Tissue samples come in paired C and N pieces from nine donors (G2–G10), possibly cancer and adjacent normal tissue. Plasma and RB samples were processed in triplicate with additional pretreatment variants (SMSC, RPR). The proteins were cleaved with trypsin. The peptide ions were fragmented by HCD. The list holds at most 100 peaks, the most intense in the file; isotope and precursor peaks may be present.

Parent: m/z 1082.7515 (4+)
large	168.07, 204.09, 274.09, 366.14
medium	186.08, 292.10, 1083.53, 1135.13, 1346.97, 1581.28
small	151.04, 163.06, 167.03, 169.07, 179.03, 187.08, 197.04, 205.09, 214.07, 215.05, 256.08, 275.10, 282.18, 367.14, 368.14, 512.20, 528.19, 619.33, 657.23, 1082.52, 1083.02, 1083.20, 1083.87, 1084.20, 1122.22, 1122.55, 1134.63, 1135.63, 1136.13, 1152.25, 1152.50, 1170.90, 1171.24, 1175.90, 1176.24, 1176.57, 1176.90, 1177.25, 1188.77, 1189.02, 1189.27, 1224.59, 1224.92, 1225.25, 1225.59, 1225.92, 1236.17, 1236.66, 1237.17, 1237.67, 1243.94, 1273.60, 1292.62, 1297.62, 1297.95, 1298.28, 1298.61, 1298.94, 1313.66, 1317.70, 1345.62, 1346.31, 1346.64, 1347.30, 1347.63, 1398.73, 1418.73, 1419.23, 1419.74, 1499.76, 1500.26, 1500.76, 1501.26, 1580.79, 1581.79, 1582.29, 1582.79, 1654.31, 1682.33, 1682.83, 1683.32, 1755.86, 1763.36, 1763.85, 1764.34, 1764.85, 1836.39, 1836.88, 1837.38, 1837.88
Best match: VVTVAALGTN(+2262.81)ISIHKDEIGK
Match confidence: 0.90
Next best: none
Elemental formula: C178H299N31O91; Monoisotopic mass: 4326.9722 Da; Precursor error: +1.1 ppm; Bond coverage: 0 of 19; Precursor neutral mass: 4326.977 Da; Residues whose order the peaks leave open: V1-K20
Annotation:
oxonium HexNAc-2H2O: 168.07
oxonium HexNAc-2H2O 13C: 169.07
oxonium HexNAc-H2O: 186.08
oxonium HexNAc-H2O 13C: 187.08
oxonium HexNAc: 204.09
oxonium HexNAc 13C: 205.09
oxonium NeuAc-H2O: 274.09
oxonium NeuAc-H2O 13C: 275.10
b_3-H2O: 282.18
oxonium NeuAc: 292.10
oxonium HexHexNAc: 366.14
oxonium HexHexNAc 13C: 367.14
oxonium HexHexNAc 13C2: 368.14
oxonium HexHexNAcFuc: 512.20
oxonium Hex2HexNAc: 528.19
oxonium HexHexNAcNeuAc: 657.23
Y1(2+): 1134.63
Y1(2+) 13C: 1135.13
Y1(2+) 13C2: 1135.63
Y1(2+) 13C3: 1136.13
Y2(2+): 1236.17
Y2(2+) 13C: 1236.66
Y2(2+) 13C2: 1237.17
Y2(2+) 13C3: 1237.67